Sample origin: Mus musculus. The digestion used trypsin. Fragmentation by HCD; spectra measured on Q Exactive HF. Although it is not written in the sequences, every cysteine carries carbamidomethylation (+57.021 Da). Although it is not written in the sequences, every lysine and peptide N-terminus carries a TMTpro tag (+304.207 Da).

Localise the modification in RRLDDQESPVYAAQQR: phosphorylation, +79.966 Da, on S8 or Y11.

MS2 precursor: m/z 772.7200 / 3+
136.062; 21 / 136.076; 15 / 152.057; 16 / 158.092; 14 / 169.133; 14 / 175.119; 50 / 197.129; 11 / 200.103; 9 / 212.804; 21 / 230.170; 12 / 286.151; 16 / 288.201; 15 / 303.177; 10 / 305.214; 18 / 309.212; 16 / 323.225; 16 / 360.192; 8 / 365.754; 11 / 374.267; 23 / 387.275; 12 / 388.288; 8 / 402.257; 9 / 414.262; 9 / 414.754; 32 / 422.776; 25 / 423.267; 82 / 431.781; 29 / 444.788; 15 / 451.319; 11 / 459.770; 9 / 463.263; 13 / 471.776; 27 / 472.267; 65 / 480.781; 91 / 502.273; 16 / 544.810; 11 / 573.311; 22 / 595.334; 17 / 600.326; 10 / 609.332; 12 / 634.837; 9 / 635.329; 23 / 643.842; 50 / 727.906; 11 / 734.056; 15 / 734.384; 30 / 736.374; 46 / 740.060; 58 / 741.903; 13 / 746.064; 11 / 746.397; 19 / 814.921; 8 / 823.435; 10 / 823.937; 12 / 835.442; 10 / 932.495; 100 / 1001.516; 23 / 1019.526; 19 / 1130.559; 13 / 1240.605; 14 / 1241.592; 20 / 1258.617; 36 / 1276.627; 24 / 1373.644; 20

RRLDDQES(ph)PVYAAQQR, modified at S8. Take y6 at 736.374, y7 at 835.442 and y8 at 932.495: this evidence fits S8 and not Y11.

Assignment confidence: confident
Fragment ions: 175.119 y1 | 303.177 y2 | 502.273 y4 | 573.311 y5 | 736.374 y6 | 835.442 y7 | 932.495 y8 | 309.212 b2^2 | 365.754 b3^2 | 423.267 b4^2 | 480.781 b5^2 | 544.810 b6^2 | 609.332 b7^2 | 158.092 y1-17 | 286.151 y2-17 | 1001.516 y9-98 | 1130.559 y10-98 | 1258.617 y11-98 | 1373.644 y12-98 | 414.262 b4-18^2 | 414.754 b4-17^2 | 471.776 b5-18^2 | 472.267 b5-17^2 | 600.326 b7-18^2 | 643.842 b8-98^2 | 741.903 b10-98^2 | 823.435 b11-98^2 | 740.060 parent-98^3 | 169.133 PV-28 internal | 197.129 PV internal | 200.103 AQ internal | 360.192 PVY internal | 136.076 imm Y | 305.214 whole tag | 823.937 b11-98^2 M+1